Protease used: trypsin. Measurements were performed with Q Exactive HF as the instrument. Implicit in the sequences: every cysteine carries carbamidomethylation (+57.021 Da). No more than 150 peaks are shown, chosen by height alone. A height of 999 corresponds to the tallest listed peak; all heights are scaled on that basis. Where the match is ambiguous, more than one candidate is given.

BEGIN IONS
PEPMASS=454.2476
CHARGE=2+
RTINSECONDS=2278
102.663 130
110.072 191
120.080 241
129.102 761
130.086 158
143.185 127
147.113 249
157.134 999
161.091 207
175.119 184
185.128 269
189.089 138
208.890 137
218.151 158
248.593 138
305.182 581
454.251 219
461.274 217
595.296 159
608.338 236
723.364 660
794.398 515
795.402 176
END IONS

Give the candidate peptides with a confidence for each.
LADFGVSAK
Certainty: 99%

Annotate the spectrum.
120.080 imm. F | 129.102 y1-H2O | 130.086 y1-NH3 | 147.113 y1 | 157.134 a2 | 185.128 b2 | 218.151 y2 | 305.182 y3 | 454.251 precursor++ | 461.274 y5 | 608.338 y6 | 723.364 y7 | 794.398 y8 | 795.402 y8 iso1